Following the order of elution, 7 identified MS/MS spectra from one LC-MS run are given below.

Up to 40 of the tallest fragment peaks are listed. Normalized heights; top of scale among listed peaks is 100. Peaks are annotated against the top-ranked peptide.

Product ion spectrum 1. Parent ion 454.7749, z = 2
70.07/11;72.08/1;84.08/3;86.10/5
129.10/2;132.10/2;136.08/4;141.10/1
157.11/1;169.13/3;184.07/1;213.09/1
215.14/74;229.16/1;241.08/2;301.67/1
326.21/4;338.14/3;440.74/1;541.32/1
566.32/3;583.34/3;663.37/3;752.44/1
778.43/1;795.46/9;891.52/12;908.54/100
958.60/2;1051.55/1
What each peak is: y1 at 132.10 | y2 at 229.16 | y3 at 326.21 | y8 at 752.44 | b6 at 583.34 | b6-17 at 566.32 | b7-17 at 663.37 | precursor at 908.54 | imm. P at 70.07 | imm. L/I at 86.10
Candidate: RAARGAPPL (0.90)
Stretches of unproven order: A2-A6

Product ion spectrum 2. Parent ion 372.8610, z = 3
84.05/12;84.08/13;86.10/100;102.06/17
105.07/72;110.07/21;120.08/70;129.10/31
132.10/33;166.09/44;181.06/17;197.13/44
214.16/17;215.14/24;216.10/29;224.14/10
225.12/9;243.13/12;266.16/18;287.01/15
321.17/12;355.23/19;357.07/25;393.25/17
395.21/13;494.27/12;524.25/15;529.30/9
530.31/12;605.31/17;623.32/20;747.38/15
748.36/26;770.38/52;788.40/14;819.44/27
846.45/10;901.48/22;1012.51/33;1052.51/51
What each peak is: y1 at 166.09 | y3 at 393.25 | y3^2 at 197.13 | y4 at 530.31 | y6 at 788.40 | y7 at 901.48 | b2 at 216.10 | y5-18^2 at 321.17 | y6-18 at 770.38 | y8-17 at 1012.51 | int IE-28 at 215.14 | int IE-18 at 225.12 | int IE at 243.13 | int HK at 266.16 | int EHK at 395.21 | int EHKV at 494.27 | int EEHK at 524.25 | imm. E-18 at 84.05 | imm. K-17 at 84.08 | imm. L/I at 86.10 | imm. E at 102.06 | imm. H at 110.07 | imm. F at 120.08
Candidate: SQIEEHKVF (0.99)
Stretches of unproven order: S1-Q2, K7-V8

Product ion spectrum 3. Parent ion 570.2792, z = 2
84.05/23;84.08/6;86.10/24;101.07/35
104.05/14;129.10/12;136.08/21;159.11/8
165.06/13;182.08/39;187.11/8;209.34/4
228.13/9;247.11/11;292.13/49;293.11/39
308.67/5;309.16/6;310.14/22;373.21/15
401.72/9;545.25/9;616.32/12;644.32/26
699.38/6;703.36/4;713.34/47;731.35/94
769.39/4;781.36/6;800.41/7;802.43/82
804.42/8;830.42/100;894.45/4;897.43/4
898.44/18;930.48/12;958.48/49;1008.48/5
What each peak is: y1 at 182.08 | y2 at 310.14 | b4 at 545.25 | b5 at 644.32 | b6 at 731.35 | b7 at 830.42 | b8 at 958.48 | y2-18 at 292.13 | y2-17 at 293.11 | b6-18 at 713.34 | a5 at 616.32 | a6 at 703.36 | a7 at 802.43 | a8 at 930.48 | int VS-28 at 159.11 | int VS at 187.11 | int VQ at 228.13 | imm. E-18 at 84.05 | imm. Q at 101.07 | imm. M at 104.05 | imm. Y at 136.08
Candidate: MQREVSVQY (0.99)
Stretches of unproven order: M1-E4

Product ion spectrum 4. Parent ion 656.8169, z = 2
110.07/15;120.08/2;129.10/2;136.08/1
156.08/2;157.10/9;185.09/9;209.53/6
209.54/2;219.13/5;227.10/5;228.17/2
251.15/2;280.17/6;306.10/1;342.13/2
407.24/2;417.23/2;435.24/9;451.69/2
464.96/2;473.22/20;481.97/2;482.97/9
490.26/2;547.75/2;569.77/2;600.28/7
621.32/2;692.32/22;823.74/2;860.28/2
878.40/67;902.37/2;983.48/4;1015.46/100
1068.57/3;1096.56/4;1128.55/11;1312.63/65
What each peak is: y2 at 219.13 | y4 at 490.26 | y6 at 692.32 | y7 at 878.40 | y8 at 1015.46 | y9 at 1128.55 | b2 at 185.09 | b4 at 435.24 | b5 at 621.32 | b9^2 at 547.75 | b3-18 at 280.17 | b4-18 at 417.23 | a2 at 157.10 | a4 at 407.24 | precursor at 1312.63 | int IH at 251.15 | imm. H at 110.07
Candidate: SPIHWSDRDSL (0.99)
Stretches of unproven order: S1-P2, S6-D7, R8-D9, S10-L11

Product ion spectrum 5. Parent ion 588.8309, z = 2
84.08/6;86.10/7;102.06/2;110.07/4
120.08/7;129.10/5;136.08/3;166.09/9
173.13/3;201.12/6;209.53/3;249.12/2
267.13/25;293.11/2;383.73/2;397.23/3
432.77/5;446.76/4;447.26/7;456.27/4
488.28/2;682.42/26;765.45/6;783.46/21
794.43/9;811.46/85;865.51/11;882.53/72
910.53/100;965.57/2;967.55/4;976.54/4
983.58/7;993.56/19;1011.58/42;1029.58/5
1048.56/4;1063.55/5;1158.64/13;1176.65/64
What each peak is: y1 at 166.09 | y2 at 267.13 | y8 at 1048.56 | b5 at 682.42 | b6 at 811.46 | b7 at 910.53 | b8 at 1011.58 | y2-18 at 249.12 | b6-17 at 794.43 | b6-18^2 at 397.23 | b7-18^2 at 446.76 | b7-17^2 at 447.26 | b8-18 at 993.56 | a7 at 882.53 | a8 at 983.58 | precursor at 1176.65 | int VT-28 at 173.13 | int VT at 201.12 | imm. K-17 at 84.08 | imm. L/I at 86.10 | imm. E at 102.06 | imm. H at 110.07 | imm. F at 120.08
Candidate: KLRFHEVTF (0.99)
Stretches of unproven order: L2-H5

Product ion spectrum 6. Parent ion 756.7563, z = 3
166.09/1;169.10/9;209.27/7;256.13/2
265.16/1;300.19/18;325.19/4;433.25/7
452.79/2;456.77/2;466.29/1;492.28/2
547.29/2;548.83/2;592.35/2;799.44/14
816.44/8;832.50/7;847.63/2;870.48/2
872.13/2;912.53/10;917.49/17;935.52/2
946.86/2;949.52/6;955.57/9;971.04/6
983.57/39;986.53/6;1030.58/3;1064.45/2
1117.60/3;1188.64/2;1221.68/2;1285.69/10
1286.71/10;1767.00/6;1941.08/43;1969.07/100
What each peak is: y3 at 300.19 | y8 at 816.44 | y9 at 917.49 | y10 at 1030.58 | y11 at 1117.60 | y12 at 1188.64 | y13 at 1285.69 | b9 at 799.44 | b10 at 912.53 | b10^2 at 456.77 | b11 at 983.57 | b11^2 at 492.28 | b19 at 1767.00 | b20^2 at 949.52 | b21 at 1969.07 | b14-17 at 1221.68 | a11 at 955.57 | a21 at 1941.08 | int AP at 169.10 | int PAS at 256.13
Candidate: IAGSRTAAALAPASLTSARMAPAL (0.90)
Stretches of unproven order: I1-A9, S17-R19, P22-L24

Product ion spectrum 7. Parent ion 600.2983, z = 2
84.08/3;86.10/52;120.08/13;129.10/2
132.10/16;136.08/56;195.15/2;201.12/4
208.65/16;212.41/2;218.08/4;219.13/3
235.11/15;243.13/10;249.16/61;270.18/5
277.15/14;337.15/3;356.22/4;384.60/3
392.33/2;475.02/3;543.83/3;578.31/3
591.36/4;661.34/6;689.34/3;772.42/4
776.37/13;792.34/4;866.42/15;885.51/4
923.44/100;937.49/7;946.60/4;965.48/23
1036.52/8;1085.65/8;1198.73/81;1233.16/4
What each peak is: y1 at 132.10 | y2 at 235.11 | y6 at 661.34 | y7 at 776.37 | y8 at 923.44 | y9 at 1036.52 | b2 at 277.15 | b7 at 866.42 | b8 at 965.48 | a2 at 249.16 | a8 at 937.49 | imm. L/I at 86.10 | imm. F at 120.08 | imm. Y at 136.08
Candidate: YLFDRNGVCL (0.99)
Stretches of unproven order: R5-G7

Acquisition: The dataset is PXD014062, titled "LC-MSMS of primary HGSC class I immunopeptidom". The sample material stems from Homo sapiens. Tumor homogenized in CHAPS lysis buffer; MHC class I peptides immunoprecipitated with W6/32 antibody beads, dried; nano-LC C18 56-min gradient on Q Exactive HF, data-dependent top-20 MS/MS. Experimental condition: material: ovarian tumor tissue; clinical group: high-grade serous ovarian carcinoma; extract: MHC class I immunoprecipitated peptides (W6/32). Note that the peptides were measured with no protease digestion. The experiment used Q Exactive HF as its mass spectrometer.